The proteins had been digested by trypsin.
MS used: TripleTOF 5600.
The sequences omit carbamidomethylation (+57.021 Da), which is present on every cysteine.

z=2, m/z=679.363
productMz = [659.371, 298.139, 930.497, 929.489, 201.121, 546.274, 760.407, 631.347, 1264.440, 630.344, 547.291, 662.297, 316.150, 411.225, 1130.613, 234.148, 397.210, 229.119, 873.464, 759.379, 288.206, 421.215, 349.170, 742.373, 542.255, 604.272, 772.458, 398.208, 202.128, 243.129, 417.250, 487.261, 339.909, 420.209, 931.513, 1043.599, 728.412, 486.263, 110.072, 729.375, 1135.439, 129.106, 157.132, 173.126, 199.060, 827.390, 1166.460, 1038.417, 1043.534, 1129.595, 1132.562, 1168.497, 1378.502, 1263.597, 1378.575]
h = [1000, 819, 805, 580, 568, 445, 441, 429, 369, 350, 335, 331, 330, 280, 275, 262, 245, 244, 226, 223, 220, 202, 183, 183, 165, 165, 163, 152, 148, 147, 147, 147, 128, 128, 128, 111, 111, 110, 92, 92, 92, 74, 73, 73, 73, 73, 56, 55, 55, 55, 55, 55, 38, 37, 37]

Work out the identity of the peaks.
234.148 [y2 +SK], 349.170 [y3 +N(deam)], 420.209 [y4 +A], 630.344 [y6 +PL], 759.379 [y7 +E], 929.489 [y9 +GI], 1129.595 [y11 +SL], 229.119 [b2 +DL], 316.150 [b3 +S], 486.263 [b5 +LG], 742.373 [y7-17], 298.139 [b3-18], 411.225 [b4-18], 201.121 [a2], 397.210 [int. GIEP]

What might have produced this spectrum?
DLSLGIEPLAN(deam)SK
Chance of being right: 98%

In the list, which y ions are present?
y2, y3, y4, y6, y7, y9 and y11.

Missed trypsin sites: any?
No.

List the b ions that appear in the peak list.
b2, b3 and b5.